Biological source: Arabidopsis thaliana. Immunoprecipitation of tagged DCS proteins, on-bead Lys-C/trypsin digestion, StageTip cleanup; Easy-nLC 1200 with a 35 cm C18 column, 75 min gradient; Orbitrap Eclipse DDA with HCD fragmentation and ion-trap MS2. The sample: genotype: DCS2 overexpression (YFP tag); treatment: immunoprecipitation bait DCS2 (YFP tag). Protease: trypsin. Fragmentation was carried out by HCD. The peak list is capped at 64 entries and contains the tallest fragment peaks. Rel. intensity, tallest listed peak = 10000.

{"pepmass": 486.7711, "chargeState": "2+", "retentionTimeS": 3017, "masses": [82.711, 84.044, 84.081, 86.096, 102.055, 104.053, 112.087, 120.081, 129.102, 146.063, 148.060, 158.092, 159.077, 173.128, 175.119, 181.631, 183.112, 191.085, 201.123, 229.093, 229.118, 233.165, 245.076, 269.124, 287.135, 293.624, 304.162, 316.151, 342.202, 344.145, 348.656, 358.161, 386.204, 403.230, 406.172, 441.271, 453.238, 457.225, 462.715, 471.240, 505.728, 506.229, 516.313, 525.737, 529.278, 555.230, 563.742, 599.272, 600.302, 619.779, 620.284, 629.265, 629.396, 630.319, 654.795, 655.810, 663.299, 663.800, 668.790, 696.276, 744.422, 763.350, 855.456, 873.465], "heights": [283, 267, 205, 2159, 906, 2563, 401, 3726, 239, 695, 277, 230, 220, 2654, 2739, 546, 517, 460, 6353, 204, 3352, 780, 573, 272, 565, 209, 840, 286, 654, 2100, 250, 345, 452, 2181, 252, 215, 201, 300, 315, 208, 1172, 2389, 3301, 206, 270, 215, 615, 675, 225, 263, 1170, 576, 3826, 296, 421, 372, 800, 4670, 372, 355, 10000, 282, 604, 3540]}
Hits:
1. VEDLLVER	almost certain
Modified residues: none; Elemental formula: C42H73N11O15; Error: -1.1 ppm; Explained intensity: 60%; Neutral mass: 971.528 Da; Order taken from the database: none
Fragment ions:
y1 175.119
y2 304.162
y3 403.230
y4 516.313
y5 629.396
y6 744.422
y7 873.465
b2 229.118
b3 344.145
b4 457.225
y1-17 158.092
y2-17 287.135
y3-17 386.204
y7-18 855.456
a2 201.123
a3 316.151
internal ED 245.076
internal DLL 342.202
internal EDL 358.161
internal DLLV 441.271
immonium E-18 84.044
immonium L/I 86.096
immonium E 102.055
immonium R-17 112.087